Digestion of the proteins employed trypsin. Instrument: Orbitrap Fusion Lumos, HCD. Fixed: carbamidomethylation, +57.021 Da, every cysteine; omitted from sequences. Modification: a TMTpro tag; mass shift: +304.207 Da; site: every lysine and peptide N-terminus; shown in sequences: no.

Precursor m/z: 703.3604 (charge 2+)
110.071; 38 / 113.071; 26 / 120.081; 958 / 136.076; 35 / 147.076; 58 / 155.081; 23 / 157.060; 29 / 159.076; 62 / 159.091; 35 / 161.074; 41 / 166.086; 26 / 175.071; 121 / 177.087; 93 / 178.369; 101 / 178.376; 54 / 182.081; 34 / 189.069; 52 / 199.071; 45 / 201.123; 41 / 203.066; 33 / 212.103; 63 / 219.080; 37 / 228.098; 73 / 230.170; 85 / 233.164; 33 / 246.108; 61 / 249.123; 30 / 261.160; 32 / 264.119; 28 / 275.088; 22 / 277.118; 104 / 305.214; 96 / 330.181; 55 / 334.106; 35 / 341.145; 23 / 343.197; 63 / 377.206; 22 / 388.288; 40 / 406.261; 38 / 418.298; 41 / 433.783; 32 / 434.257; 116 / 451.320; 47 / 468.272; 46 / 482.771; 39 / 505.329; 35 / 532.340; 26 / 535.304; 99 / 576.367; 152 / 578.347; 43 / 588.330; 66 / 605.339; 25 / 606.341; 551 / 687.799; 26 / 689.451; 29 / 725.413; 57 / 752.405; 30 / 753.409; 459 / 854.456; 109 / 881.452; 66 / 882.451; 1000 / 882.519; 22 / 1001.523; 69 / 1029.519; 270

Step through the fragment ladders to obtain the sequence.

The uncharged mass of the precursor at m/z 703.3604 (2+) is 1404.706 Da.

y series, reading in from the C-terminus, initial value water plus a proton (19.018):
y2 177.087: +158.069 = perhaps A + S, or G + T (order unknown)
y3 264.119: +87.032 = S
y4 377.206: +113.087 = L/I
Step from the final y ion to the whole peptide (MH+): 1028.51 = a gap that this step does not resolve

From a start of one proton (1.007), the b ions read from the N-terminal end:
b1 434.257: +433.250 = E with the terminal +304.21
b2 535.304: +101.047 = T
b3 606.341: +71.037 = A
b4 753.409: +147.068 = F
b5 882.451: +129.042 = E
b6 1029.519: +147.068 = F

Combined: ETAFEFLS[158.069 Da]. These steps give only the mass of each gap. Leu and Ile weigh the same, so both are written L.

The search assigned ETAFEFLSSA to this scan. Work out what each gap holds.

The gap of 158.069 is SA, calculated 158.069.
The peptide's calculated mass is 1404.710 Da.

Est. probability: 0.99
Interpreted peaks: imm(F) 120.081 | internal SS-CO 147.076 | internal SS-H2O 157.060 | y2-H2O 159.076 | internal SS 175.071 | y2 177.087 | internal LS 201.123 | internal FL-CO 233.164 | y3-H2O 246.108 | internal FE-CO 249.123 | internal FL 261.160 | y3 264.119 | internal FE 277.118 | cleaved tag 305.214 | y4 377.206 | a1 406.261 | b1 434.257 | b2 535.304 | a3 578.347 | b3-H2O 588.330 | b3 606.341 | a4 725.413 | b4 753.409 | a5 854.456 | b5 882.451 | a6 1001.523 | b6 1029.519